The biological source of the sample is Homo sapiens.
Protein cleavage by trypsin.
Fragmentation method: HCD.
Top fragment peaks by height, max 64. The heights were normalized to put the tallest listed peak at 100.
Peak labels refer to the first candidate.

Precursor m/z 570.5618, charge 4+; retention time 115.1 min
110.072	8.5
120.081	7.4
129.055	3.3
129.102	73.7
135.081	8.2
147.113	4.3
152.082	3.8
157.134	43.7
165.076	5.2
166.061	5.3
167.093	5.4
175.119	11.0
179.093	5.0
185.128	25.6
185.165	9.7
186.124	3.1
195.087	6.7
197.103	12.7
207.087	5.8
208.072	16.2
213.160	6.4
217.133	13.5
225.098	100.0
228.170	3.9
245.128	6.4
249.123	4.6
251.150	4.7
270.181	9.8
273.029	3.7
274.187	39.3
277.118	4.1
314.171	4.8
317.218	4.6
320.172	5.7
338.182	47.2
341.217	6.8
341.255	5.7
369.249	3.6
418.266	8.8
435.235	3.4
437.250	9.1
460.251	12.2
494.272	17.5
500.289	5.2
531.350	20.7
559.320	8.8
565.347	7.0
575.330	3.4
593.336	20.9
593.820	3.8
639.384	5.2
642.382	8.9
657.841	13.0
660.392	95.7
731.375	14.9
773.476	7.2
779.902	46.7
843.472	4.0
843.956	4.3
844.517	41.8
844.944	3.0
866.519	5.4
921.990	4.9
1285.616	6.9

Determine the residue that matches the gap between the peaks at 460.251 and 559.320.
It works out to 99.069, which fits valine (V) (residue mass 99.068).

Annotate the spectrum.
y1 at 175.119; y2 at 274.187; y4 at 460.251; y5 at 559.320; y8 at 843.472; y9^2 at 500.289; y12^2 at 657.841; y13^2 at 731.375; y14^2 at 779.902; y15^2 at 843.956; y17^2 at 921.990; b2 at 225.098; b3 at 338.182; b4 at 437.250; b5 at 494.272; b6 at 593.336; b2-H2O at 207.087; b3-H2O at 320.172; b6-H2O at 575.330; a2 at 197.103; a6 at 565.347; LV-CO internal at 185.165; LV internal at 213.160; PF-CO internal at 217.133; VK internal at 228.170; PF internal at 245.128; FE-CO internal at 249.123; HL internal at 251.150; LVG internal at 270.181; FE internal at 277.118; LVGV internal at 369.249; imm. H at 110.072; imm. F at 120.081

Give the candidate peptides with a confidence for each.
SHLVGVKPFEADRANVVGEVR - secure, 99%

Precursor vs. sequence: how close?
Since the calculated m/z is 570.5618, the error works out to -0.1 ppm.